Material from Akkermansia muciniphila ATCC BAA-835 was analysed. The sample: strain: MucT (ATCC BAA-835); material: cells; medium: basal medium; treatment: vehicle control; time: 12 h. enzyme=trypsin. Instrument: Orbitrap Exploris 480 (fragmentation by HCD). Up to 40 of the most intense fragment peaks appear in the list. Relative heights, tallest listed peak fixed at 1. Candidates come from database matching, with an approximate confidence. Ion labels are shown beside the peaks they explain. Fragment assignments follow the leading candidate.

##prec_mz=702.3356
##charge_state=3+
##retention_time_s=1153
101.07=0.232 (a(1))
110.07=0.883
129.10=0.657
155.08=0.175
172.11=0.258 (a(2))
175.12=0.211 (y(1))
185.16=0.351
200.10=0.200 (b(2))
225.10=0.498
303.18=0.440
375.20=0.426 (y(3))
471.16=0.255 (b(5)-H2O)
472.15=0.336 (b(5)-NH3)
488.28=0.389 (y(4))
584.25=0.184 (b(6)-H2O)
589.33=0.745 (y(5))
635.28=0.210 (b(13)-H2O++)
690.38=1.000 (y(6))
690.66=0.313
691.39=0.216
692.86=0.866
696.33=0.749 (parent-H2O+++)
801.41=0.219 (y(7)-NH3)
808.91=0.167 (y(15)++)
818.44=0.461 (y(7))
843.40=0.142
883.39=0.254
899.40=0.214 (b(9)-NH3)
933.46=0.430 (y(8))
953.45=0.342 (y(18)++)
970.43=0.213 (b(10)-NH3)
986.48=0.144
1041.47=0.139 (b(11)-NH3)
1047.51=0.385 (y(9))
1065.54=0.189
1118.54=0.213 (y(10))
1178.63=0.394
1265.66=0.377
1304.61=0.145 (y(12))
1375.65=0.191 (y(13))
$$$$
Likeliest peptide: QACADLKADAANDQTTLAER, probability 99%
Mods: none
Chemical formula: C84H141N27O34S
Explained intensity: 58%
Backbone bonds with an ion: 13 of 19
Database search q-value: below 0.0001
Protein match: SSS sodium solute transporter superfamily (Amuc_0970, B2UQR7)
Order not fixed by the main ion series: Q1-A2, C3-D5, L6-K7, D9-A10, A18-E19